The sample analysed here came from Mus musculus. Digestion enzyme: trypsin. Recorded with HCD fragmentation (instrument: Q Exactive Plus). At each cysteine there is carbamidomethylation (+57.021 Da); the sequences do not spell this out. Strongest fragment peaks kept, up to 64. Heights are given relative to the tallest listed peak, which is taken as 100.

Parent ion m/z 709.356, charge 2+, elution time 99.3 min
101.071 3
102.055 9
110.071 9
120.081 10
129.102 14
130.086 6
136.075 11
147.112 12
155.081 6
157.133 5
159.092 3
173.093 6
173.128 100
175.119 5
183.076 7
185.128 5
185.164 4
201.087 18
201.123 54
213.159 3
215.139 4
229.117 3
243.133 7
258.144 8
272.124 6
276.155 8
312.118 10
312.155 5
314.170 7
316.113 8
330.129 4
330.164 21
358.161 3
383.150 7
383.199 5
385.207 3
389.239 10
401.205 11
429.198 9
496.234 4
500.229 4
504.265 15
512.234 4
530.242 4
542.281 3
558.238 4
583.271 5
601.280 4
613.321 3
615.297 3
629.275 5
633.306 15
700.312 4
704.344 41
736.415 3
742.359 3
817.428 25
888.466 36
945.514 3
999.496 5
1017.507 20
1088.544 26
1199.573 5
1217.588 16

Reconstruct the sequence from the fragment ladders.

Given a precursor m/z of 709.356 and a charge of 2+, the neutral mass equals 1416.697 Da.

y fragments, read from the C-terminus, starting with one water and one proton (19.018):
y1 147.112: +128.094 = K
y2 276.155: +129.043 = E
y3 389.239: +113.084 = L/I
y4 504.265: +115.026 = D
y5 633.306: +129.041 = E
y6 704.344: +71.038 = A
y7 817.428: +113.084 = L/I
y8 888.466: +71.038 = A
y9 1017.507: +129.041 = E
y10 1088.544: +71.037 = A
y11 1217.588: +129.044 = E
From the final y ion to the whole peptide (MH+): 200.12 = a gap, perhaps L/I + S, or T + V

b ions read from the N-terminal end; the starting point is a proton (1.007):
b2 201.123: +200.116 = a gap, perhaps L/I + S, or T + V
b3 330.164: +129.041 = E
b4 401.205: +71.041 = A
b5 530.242: +129.037 = E
b6 601.280: +71.038 = A

Combined: {200.116}EAEALAEDLEK. These steps give only the mass of each gap. Leu and Ile weigh the same, so both are written L.

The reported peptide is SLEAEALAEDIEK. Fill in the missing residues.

200.116: SL, 200.116 by calculation
Its calculated mass is 1416.698 Da, and the precursor gives 1416.697.

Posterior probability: 0.99
Fragment matches:
* 102.055 = E immonium
* 129.102 = y1-H2O
* 130.086 = y1-NH3
* 147.112 = y1
* 157.133 = AL-CO internal
* 173.093 = EA-CO internal
* 173.128 = a2
* 183.076 = EA-H2O internal
* 185.128 = AL internal
* 201.087 = EA internal
* 201.123 = b2
* 215.139 = LE-CO internal
* 229.117 = DI internal
* 243.133 = LE internal
* 258.144 = y2-H2O
* 272.124 = AEA internal
* 276.155 = y2
* 312.118 = EAE-H2O internal
* 312.155 = b3-H2O
* 314.170 = LEA internal
* 316.113 = AED internal
* 330.129 = EAE internal
* 330.164 = b3
* 358.161 = EDI internal
* 385.207 = AEAL internal
* 389.239 = y3
* 401.205 = b4
* 429.198 = LAED internal
* 504.265 = y4
* 512.234 = b5-H2O
* 530.242 = b5
* 583.271 = b6-H2O
* 601.280 = b6
* 615.297 = y5-H2O
* 633.306 = y5
* 704.344 = y6
* 817.428 = y7
* 888.466 = y8
* 999.496 = y9-H2O
* 1017.507 = y9
* 1088.544 = y10
* 1199.573 = y11-H2O
* 1217.588 = y11